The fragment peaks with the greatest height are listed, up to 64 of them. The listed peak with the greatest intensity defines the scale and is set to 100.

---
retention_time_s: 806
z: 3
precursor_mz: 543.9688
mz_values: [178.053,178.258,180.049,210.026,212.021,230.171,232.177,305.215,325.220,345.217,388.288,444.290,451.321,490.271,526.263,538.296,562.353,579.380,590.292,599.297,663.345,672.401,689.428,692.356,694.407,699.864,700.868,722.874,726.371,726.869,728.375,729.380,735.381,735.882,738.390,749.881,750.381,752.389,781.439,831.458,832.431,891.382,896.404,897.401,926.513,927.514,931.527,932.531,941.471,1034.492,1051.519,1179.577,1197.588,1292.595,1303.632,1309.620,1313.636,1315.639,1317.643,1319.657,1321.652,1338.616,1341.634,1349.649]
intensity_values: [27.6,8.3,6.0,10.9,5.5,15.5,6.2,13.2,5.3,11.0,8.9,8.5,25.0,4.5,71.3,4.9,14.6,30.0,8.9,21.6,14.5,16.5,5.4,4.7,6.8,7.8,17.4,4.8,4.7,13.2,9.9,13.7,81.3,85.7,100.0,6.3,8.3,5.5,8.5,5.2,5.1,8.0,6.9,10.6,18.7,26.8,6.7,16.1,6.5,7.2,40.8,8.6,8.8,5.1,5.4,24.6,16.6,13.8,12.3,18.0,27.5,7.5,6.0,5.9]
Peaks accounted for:
305.215 tag ion
345.217 b(3)^2+
451.321 y(1)
526.263 b(6)^2+
538.296 p-NH3^3+
562.353 y(2)-NH3
579.380 y(2)
590.292 b(7)^2+
672.401 b(3)-NH3
689.428 b(3)
694.407 y(3)
781.439 y(4)
832.431 b(4)-NH3
941.471 y(5)
1034.492 b(6)-NH3
1051.519 b(6)
1179.577 b(7)
Top candidate: (tmtpro)-RVEC(cam)SDQK(tmtpro)
Match confidence: 99%
Modified residues: a TMTpro tag on the N-terminus, carbamidomethylation on C4 and a TMTpro tag on K8
Chemical formula: C55[13C]14H118N16[15N]4O22S
Precursor error: +2.7 ppm
Explained intensity: 27%
Bonds covered: 5 of 7
Protein: Tripartite motif-containing protein 72 (Trim72, Q1XH17)
Residues: 310-317
Organism: Mus musculus

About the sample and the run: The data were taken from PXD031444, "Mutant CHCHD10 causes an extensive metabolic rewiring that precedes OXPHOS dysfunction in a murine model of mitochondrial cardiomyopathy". Organism: Mus musculus. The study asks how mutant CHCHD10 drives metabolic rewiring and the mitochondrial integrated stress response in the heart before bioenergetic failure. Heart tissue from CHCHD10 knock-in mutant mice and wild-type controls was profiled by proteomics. Sample details: material: heart. Cleaved with trypsin. Fragmentation: HCD; instrument: Orbitrap Fusion Lumos.